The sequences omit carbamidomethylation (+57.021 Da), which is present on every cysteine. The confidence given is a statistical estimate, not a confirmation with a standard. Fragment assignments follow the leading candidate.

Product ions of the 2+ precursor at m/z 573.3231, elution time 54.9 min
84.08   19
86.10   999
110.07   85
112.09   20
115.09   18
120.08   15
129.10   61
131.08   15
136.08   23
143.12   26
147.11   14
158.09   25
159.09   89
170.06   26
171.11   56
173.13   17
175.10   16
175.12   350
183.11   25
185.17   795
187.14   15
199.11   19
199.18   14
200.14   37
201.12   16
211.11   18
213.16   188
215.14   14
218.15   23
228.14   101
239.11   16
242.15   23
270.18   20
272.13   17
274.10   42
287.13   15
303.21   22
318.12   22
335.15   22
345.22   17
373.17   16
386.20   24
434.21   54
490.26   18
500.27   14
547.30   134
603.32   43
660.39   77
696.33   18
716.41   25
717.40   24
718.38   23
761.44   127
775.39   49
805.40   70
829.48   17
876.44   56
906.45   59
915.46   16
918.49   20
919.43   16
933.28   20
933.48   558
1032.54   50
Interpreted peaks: 175.12 -> y1, 335.15 -> y2, 434.21 -> y3, 547.30 -> y4, 660.39 -> y5, 761.44 -> y6, 876.44 -> y7, 933.48 -> y8, 1032.54 -> y9, 213.16 -> b2, 270.18 -> b3, 158.09 -> y1-NH3, 318.12 -> y2-NH3, 915.46 -> y8-H2O, 185.17 -> a2, 187.14 -> int. TI-CO, 215.14 -> int. TI, 272.13 -> int. VGD, 274.10 -> int. GDT, 373.17 -> int. VGDT, 86.10 -> Imm-L/I, 112.09 -> Imm-R-NH3
Candidates: {"LVGDTILVCR": 0.99}
Mods: only the fixed ones | Elemental formula: C49H88N14O15S | Calculated mass: 1144.6274 Da | Error: +3.7 ppm | Matched intensity: 74% | Backbone bonds with an ion: 9 of 9 | Stretches of unproven order: none

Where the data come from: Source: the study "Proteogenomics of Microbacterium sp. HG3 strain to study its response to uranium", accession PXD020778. The sample under study is from Microbacterium sp. Sample details: strain: HG3. Digestion enzyme: trypsin. Instrument = Q Exactive HF.